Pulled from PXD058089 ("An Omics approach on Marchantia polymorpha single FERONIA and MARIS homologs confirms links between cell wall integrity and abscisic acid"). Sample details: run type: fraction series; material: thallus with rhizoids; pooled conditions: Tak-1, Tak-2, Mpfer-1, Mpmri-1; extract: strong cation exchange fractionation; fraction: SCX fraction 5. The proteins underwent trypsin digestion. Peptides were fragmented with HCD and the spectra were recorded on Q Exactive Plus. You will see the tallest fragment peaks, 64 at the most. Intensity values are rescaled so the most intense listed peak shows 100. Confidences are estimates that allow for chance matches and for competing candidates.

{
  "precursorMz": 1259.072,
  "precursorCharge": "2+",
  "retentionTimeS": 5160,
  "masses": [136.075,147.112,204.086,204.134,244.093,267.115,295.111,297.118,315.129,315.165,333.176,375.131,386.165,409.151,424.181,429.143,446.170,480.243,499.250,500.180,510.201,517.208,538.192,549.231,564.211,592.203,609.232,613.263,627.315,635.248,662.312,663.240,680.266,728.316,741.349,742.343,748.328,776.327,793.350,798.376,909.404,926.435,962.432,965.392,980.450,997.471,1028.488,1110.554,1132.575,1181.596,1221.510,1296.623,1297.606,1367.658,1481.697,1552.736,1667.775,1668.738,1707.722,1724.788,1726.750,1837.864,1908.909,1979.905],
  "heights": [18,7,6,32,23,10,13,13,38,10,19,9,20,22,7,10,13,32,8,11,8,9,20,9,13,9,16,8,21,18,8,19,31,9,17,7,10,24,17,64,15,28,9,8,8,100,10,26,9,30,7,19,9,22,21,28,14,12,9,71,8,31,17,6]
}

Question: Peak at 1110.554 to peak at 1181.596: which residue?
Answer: Gap 71.042: alanine (A), residue mass 71.037.

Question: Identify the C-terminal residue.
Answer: Lysine [K].

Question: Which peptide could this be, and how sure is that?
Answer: {"YMNEAALGDANADAIAQGNFFEGK": "99%"}

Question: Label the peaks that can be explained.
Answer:
136.075	immonium Y
147.112	y1
204.134	y2
244.093	internal NE
267.115	a2
295.111	b2
297.118	internal NEA-H2O
315.129	internal NEA
315.165	y3-H2O
333.176	y3
375.131	internal MNE
386.165	internal NEAA
409.151	b3
446.170	internal MNEA
480.243	y4
510.201	a4
538.192	b4
592.203	b5-NH3
609.232	b5
627.315	y5
663.240	b6-NH3
680.266	b6
741.349	y6
776.327	b7-NH3
793.350	b7
798.376	y7
909.404	y8-NH3
926.435	y8
965.392	b9
980.450	y9-NH3
997.471	y9
1110.554	y10
1181.596	y11
1221.510	b12
1296.623	y12
1367.658	y13
1481.697	y14
1552.736	y15
1667.775	y16
1724.788	y17
1837.864	y18
1908.909	y19